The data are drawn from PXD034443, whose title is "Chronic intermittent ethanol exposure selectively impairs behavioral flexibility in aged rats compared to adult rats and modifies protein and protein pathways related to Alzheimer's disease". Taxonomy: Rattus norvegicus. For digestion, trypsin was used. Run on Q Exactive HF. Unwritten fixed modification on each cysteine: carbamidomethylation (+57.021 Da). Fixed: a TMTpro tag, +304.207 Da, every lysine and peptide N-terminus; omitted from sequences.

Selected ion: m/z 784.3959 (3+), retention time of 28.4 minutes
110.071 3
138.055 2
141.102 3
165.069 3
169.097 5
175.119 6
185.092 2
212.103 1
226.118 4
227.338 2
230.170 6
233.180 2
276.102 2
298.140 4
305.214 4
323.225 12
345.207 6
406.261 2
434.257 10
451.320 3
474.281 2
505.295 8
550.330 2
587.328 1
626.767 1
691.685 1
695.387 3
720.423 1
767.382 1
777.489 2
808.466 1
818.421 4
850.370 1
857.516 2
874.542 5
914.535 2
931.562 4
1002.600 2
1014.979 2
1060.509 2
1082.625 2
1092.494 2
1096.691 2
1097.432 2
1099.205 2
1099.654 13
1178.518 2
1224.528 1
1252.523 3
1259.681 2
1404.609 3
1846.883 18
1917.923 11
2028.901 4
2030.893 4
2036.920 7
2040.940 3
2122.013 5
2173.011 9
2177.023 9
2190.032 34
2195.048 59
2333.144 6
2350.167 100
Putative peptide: EAPSECNCPAGPP[Oxidation]GKR, probability 75%
Peaks accounted for:
175.119	y1
777.489	y4
874.542	y5
931.562	y6
1002.600	y7
1099.654	y8
550.330	y8²⁺
1259.681	y9
767.382	y11²⁺
1846.883	y14
1917.923	y15
434.257	b1
505.295	b2
818.421	b5
1092.494	b7
1252.523	b8
857.516	y5-NH3
914.535	y6-NH3
1082.625	y8-NH3
406.261	a1
1224.528	a8
226.118	internal PAG
305.214	cleaved tag